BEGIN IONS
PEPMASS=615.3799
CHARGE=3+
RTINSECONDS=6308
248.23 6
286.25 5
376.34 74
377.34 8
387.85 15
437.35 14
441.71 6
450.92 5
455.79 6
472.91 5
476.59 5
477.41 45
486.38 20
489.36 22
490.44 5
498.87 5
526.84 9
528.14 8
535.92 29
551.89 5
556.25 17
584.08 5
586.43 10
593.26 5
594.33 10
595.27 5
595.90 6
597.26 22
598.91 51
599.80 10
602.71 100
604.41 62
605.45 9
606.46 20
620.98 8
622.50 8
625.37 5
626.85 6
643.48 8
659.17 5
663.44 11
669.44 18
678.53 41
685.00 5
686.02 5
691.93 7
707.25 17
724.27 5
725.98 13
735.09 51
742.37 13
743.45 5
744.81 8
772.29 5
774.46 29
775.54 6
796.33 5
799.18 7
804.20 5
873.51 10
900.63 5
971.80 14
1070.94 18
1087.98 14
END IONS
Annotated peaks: 376.34 = y1, 604.41 = y3, 735.09 = b12 2+, 477.41 = b8-H2O 2+, 678.53 = b11 2+, 535.92 = b9 2+, 774.46 = y4, 489.36 = y2, 486.38 = b8 2+, 669.44 = b11-H2O 2+, 556.25 = b3, 387.85 = y4 2+, 971.80 = b8, 437.35 = y5 2+, 725.98 = b12-H2O 2+, 742.37 = b5, 586.43 = y3-H2O, 873.51 = y5, 605.45 = y3 M+1, 526.84 = b9-H2O 2+, 643.48 = b4, 620.98 = b10 2+, 377.34 = y1 M+1, 775.54 = y4 M+1, 551.89 = y8 2+, 450.92 = b7 2+, 900.63 = b7, 743.45 = b5 M+1, 625.37 = b4-H2O, 490.44 = y2 M+1, 472.91 = y6 2+
ID: (tmt)-NVLSVGTAVK(ac)DLK(tmt) - 99%
PTMs: a TMT 6/10/11-plex tag on the N-terminus, acetylation on K10 and a TMT 6/10/11-plex tag on K13
Precursor error: -0.3 ppm
Explained intensity: 59%
Bonds covered: 9 of 12
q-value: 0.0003
From protein: Protein NPAT (NPAT, Q14207)
Measured neutral mass: 1843.118 Da
Order not shown by the fragments: N1-L3, G6-T7

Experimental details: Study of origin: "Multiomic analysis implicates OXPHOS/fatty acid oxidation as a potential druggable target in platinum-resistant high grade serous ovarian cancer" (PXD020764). In terms of species, the sample is from Homo sapiens. Cell lysates digested, acetyl-lysine peptides enriched with an antibody, TMT-10plex labelled with a pooled bridge channel, analysed by LC-MS/MS on an Orbitrap Fusion. Experimental condition: material: cells; health: high grade serous ovarian cancer; extract: acetyl-lysine peptide enrichment (acetylome); multiplexed conditions: cell line pairs (platinum-sensitive and resistant), carboplatin 8 h, 24 h or vehicle, plus bridge channel. The proteins were cleaved with trypsin. Note that the data were acquired on Orbitrap Fusion with CID fragmentation. Fragment masses are of low resolution, good to about 0.5 m/z.